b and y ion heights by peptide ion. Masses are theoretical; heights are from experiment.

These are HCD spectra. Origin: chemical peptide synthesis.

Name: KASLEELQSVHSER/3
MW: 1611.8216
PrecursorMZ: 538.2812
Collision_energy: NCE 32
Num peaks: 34
175.1190 140 y1
200.1394 110 b2
264.6299 320 y4++
287.1714 30 b3
304.1616 50 y2
314.1641 70 y5++
329.6740 20 b6++
357.6801 110 y6++
386.2160 30 b7++
391.1936 430 y3
400.2554 40 b4
421.7094 70 y7++
450.2453 30 b8++
478.2514 110 y8++
493.7613 30 b9++
528.2525 999 y4
542.7727 120 y9++
607.2940 210 y10++
611.8250 40 b11++
627.3209 260 y5
655.3409 40 b12++
658.3406 360 b6
663.8361 120 y11++
707.3521 410 y12++
714.3529 789 y6
719.8622 20 b13++
742.8706 340 y13++
771.4247 210 b7
842.4115 420 y7
899.4833 60 b8
955.4955 170 y8
986.5153 80 b9
1084.5382 120 y9
1213.5808 90 y10

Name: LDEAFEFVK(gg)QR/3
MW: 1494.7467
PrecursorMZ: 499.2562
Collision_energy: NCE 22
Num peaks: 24
175.1190 90 y1
229.1183 519 b2
273.1613 120 y3++
303.1775 310 y2
322.6956 170 y4++
358.1609 100 b3
396.2298 250 y5++
429.1980 100 b4
460.7511 80 y6++
534.2853 330 y7++
545.3154 979 y3
569.8038 280 y8++
576.2664 90 b5
597.2955 20 b9++
634.3251 809 y9++
644.3839 410 y4
691.8386 999 y10++
705.3090 250 b6
791.4523 310 y5
852.3774 210 b7
920.4948 140 y6
951.4458 30 b8
1067.5632 50 y7
1138.6003 10 y8

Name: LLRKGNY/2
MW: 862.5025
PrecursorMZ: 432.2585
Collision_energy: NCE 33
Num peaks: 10
182.0812 450 y1
284.7001 120 b5++
296.1241 90 y2
341.7216 320 b6++
353.1456 20 y3
383.2765 999 b3
481.2405 90 y4
511.3715 529 b4
568.3929 390 b5
682.4359 210 b6

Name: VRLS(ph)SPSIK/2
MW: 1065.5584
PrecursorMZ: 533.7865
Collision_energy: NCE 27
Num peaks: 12
147.1128 999 y1
256.1768 130 b2
260.1969 270 y2
347.2289 70 y3
369.2609 70 b3
444.2816 230 y4
531.3137 440 y5
536.2592 110 b4
623.2913 100 b5
698.3121 80 y6
807.3760 360 b7
920.4601 390 b8

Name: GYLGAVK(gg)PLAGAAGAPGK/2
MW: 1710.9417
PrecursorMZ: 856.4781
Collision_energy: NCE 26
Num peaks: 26
147.1128 20 y1
221.0921 50 b2
301.1870 340 y3
334.1761 20 b3
372.2242 30 y4
391.1976 40 b4
429.2456 50 y5
462.2347 140 b5
500.2827 20 y6
561.3031 150 b6
576.3302 90 y12++
625.8644 60 y13++
628.3413 90 y8
661.3830 30 y14++
689.8937 170 y15++
699.3784 70 y9
746.4357 120 y16++
803.4410 340 b7
827.9674 20 y17++
909.5153 999 y11
1084.6150 40 b10
1151.6531 350 y12
1250.7216 150 y13
1321.7587 30 y14
1378.7802 80 y15
1411.7692 130 b15

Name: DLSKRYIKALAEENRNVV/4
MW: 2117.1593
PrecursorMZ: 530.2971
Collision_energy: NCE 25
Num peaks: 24
118.0863 188 y1
217.1547 35 y2
229.1183 24 b2
420.5872 24 b11+++
463.6014 71 b12+++
487.2987 24 y4
502.7980 24 b8++
506.6156 59 b13+++
506.9473 59 y13+++
522.2776 12 y9++
538.3166 24 b9++
594.8586 59 b10++
596.6636 71 b15+++
601.3416 106 y5
630.3771 71 b11++
630.6901 141 y16+++
634.6779 999 b16+++
667.7007 776 b17+++
694.8984 59 b12++
730.3842 71 y6
759.4197 24 b13++
759.9174 24 y13++
859.4268 24 y7
951.5132 35 b16++

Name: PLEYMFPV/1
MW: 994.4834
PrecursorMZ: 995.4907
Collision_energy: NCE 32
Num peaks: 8
211.1441 400 b2
215.1390 280 y2
340.1867 999 b3
362.2074 130 y3
503.2500 839 b4
634.2905 360 b5
781.3589 140 b6
878.4117 10 b7